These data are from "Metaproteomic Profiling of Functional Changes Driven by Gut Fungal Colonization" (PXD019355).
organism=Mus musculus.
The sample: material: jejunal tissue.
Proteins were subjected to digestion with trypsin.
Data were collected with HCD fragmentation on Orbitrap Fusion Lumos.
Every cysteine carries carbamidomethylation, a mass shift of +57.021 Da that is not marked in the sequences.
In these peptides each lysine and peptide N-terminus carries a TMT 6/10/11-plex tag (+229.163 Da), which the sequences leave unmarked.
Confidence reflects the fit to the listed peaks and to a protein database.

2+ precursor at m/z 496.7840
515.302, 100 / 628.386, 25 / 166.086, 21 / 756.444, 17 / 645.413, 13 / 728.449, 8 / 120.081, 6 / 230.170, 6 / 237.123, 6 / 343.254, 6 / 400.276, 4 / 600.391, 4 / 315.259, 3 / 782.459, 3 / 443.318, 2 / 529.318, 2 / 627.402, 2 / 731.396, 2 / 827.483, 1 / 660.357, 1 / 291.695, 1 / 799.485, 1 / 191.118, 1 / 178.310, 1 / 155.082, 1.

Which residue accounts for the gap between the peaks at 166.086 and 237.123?
The gap equals 71.037 and corresponds to alanine (A), which has a residue mass of 71.037.

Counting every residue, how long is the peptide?
Its length is 7 residues.

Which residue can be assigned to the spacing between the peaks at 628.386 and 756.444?
They sit 128.058 apart, and that matches glutamine (Q) (residue mass 128.059).

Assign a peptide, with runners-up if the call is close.
#1 IGDLQAF, 99%

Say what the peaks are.
b3+ at 515.302, b4+ at 628.386, y1+ at 166.086, b5+ at 756.444, a5+ at 728.449, F immonium at 120.081, tag ion at 230.170, y2+ at 237.123, b1+ at 343.254, b2+ at 400.276, a4+ at 600.391, a1+ at 315.259, b6+ at 827.483, a6+ at 799.485